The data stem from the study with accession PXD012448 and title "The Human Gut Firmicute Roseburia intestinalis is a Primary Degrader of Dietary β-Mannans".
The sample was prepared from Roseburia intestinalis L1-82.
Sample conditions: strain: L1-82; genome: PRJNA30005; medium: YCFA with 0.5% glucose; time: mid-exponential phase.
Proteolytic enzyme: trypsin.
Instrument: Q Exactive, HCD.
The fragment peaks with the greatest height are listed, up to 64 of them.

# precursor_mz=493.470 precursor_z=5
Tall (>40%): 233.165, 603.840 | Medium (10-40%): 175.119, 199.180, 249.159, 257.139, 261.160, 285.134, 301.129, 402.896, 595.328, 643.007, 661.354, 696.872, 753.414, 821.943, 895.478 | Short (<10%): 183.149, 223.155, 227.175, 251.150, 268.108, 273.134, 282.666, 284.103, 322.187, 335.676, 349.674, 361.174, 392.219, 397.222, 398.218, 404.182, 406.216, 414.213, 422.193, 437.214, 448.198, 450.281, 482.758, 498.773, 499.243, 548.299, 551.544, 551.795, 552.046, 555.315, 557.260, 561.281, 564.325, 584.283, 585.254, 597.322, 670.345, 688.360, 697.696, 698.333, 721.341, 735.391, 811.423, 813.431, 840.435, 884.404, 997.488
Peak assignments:
y1 +R 175.12
y2 +F 322.19
y3 +K 450.28
y4 +N 564.33
y4^2 282.67
y6 +FE 840.44
y7^2 +R 498.77
y8^2 +I 555.32
y9^2 +P 603.84
y9^3 402.90
y10^2 +D 661.35
y11^2 +A 696.87
y12^2 +I 753.41
y13^2 +H 821.94
y13^3 548.30
y14^2 +F 895.48
y14^3 597.32
y15^3 +H 643.01
b2 +FL 261.16
y9-NH3^2 595.33
y11-NH3^2 688.36
y13-NH3^2 813.43
a2 233.17
int LL-CO 199.18
int HI-CO 223.16
int LL 227.18
int HI 251.15
int HF-CO 257.14
int YH-CO 273.13
int HF 285.13
int YH 301.13
int FHI 398.22
int LYH 414.21
int HFH 422.19
int HIAD 437.21
int YHF 448.20
int LYHF 561.28
int YHFH 585.25
Candidate: FLLYHFHIADPIRFENKFR - confident, 99%
Modifications: none | Molecular formula: C120H171N31O26 | Backbone bonds with an ion: 15 of 18 | Observed mass: 2462.314 Da | Order taken from the database: F1-L2, L3-Y4, F14-E15